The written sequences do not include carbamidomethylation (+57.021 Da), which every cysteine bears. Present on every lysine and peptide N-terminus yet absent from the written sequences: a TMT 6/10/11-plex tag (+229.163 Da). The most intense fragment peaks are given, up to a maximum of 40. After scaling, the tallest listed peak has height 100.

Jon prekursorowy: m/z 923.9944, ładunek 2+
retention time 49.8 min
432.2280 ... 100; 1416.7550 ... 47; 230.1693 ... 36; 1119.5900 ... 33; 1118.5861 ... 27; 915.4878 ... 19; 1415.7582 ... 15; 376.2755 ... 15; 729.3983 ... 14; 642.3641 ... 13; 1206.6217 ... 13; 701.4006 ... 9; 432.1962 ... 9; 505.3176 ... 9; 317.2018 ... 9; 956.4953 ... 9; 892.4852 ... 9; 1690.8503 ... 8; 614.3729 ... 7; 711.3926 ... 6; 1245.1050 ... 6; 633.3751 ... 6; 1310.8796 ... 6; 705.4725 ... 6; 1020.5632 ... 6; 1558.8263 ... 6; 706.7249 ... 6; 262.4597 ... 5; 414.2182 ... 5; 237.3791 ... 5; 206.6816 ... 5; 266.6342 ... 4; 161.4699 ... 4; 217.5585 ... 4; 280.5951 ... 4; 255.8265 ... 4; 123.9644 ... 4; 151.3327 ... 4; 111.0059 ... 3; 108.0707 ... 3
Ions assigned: 376.2755 -> y_1, 505.3176 -> y_2, 633.3751 -> y_3, 892.4852 -> y_6, 1118.5861 -> y_8, 1415.7582 -> y_11, 317.2018 -> b_1, 432.2280 -> b_2, 642.3641 -> b_4, 729.3983 -> b_5, 414.2182 -> b_2-H2O, 711.3926 -> b_5-H2O, 614.3729 -> a_4, 701.4006 -> a_5, 230.1693 -> intact tag, 1119.5900 -> y_8 iso1
Top hit: SDPLSPEASTQEK [99%]
PTMs: only the fixed ones
Calculated monoisotopic mass: 1845.9726 Da
Precursor error: +0.9 ppm
Intensity explained: 62%
Taxon: Felis catus
Observed mass: 1845.974 Da

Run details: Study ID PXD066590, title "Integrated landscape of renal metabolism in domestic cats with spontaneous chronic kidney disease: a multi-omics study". This one is from Felis catus. Tissue bead-beaten in RIPA, spiked with beta-lactoglobulin, reduced, alkylated, acetone precipitated, trypsin/Lys-C digested, TMT 6-plex labelled, pooled, RP and SCX cleaned; nanoLC-MS/MS on Orbitrap Fusion Lumos, three injections per TMT set. Sample conditions: material: kidney cortex. Digestion of the proteins employed trypsin. The peptides were measured on Orbitrap Fusion Lumos.